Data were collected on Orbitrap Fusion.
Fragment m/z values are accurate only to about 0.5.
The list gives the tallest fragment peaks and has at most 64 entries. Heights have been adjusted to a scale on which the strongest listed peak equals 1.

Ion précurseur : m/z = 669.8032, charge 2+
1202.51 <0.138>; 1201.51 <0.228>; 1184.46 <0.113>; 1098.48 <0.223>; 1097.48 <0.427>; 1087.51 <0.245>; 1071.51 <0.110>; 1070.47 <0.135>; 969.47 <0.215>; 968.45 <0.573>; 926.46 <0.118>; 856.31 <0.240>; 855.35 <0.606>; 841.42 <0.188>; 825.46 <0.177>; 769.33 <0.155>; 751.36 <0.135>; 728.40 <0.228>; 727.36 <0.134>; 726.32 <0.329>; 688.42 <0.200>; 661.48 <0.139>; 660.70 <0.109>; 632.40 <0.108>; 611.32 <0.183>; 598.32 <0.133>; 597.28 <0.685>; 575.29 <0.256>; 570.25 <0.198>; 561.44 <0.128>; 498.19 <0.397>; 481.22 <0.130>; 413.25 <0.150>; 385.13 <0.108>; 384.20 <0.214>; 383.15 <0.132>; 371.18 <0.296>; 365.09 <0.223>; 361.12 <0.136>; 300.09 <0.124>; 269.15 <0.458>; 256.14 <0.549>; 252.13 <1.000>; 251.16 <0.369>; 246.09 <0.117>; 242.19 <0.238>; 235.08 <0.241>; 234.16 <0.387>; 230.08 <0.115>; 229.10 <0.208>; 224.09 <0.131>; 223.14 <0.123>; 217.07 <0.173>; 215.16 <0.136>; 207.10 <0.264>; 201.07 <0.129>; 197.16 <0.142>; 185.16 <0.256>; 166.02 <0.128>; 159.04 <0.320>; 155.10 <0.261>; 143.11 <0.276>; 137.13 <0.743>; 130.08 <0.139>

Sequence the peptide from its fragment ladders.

The precursor ion (m/z 669.8032, charge 2+) has a neutral mass of 1337.592 Da.

In the y series, reading runs from the C-terminus and begins at water plus a proton (19.018):
y(n) 155.10: +136.08 = a stretch of undetermined residues
y(n) 269.15: +114.05 = N
y(n) 384.20: +115.05 = D
y(n) 570.25: +186.05 = W
y(n) 728.40: +158.15 = tentatively A + S, or G + T, order unknown
y(n) 841.42: +113.02 = L/I
y(n) 1087.51: +246.09 = tentatively D + M, or F + V, or M(+15.99) + V, order unknown
y(n) 1201.51: +114.00 = N
The gap from the last y ion to the whole peptide (MH+) is 137.09, which corresponds to H

Beginning at a proton (1.007), read the b ions from the N-terminus:
b2 252.13: +251.12 = tentatively H + N, order unknown
b3 383.15: +131.02 = M
b4 498.19: +115.04 = D
b5 611.32: +113.13 = L/I
b7 769.33: +158.01 = tentatively A + S, or G + T, order unknown
b9 1070.47: +301.14 = tentatively D + W, order unknown
b10 1184.46: +113.99 = N
How far from the last b ion to MH+ minus water? 136.13 = a stretch of undetermined residues

Reading, N- to C-terminus: HNMDL[158.01 Da]WDN[136.08 Da] (unresolved stretches are given as masses). L is written for L/I.

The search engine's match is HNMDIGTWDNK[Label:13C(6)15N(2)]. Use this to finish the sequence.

The gap of 158.01 is GT, calculated 158.069.
The gap of 136.08 is K[Label:13C(6)15N(2)], calculated 136.109.
Whole peptide: calculated 1337.591 Da, measured 1337.592.

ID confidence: 0.99
Matched peaks: {"b2": 252.13, "y1-18": 137.13, "y2": 269.15, "b4": 498.19, "b2-18": 234.16, "y2-18": 251.16, "Imm-W": 159.04, "y1": 155.10, "y9": 1087.51, "y10": 1201.51, "y6": 728.40, "y3": 384.20, "y4": 570.25, "y7": 841.42, "b5": 611.32, "b7": 769.33, "y10 M+1": 1202.51, "b7-18": 751.36, "b9": 1070.47, "b3": 383.15, "a2": 224.09, "b4-17": 481.22, "b10": 1184.46, "b9 M+1": 1071.51, "precursor-18^2": 660.70}